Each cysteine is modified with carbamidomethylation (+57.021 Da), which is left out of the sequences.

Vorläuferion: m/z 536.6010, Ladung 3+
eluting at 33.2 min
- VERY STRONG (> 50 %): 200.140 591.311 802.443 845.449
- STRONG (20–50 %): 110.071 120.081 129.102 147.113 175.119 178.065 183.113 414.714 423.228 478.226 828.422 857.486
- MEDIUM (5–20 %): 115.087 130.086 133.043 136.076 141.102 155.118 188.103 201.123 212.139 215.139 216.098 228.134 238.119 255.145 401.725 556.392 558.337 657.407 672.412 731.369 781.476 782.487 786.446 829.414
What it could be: {"EVTDKEQEFAAAAAK": "tentative, 60%", "something unlisted": "tentative, 40%"}
Measured neutral mass: 1606.781 Da
What each peak is:
120.08 Imm-F
129.10 y1-H2O
130.09 y1-NH3
147.11 y1
200.14 y2-H2O
201.12 a2
731.37 y14-NH3++

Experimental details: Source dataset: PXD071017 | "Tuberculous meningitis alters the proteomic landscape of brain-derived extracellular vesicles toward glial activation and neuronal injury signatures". Organism of origin: Oryctolagus cuniculus. Conditions of this sample: material: brain-derived extracellular vesicles. Protease: trypsin. Data acquired on Orbitrap Exploris 240.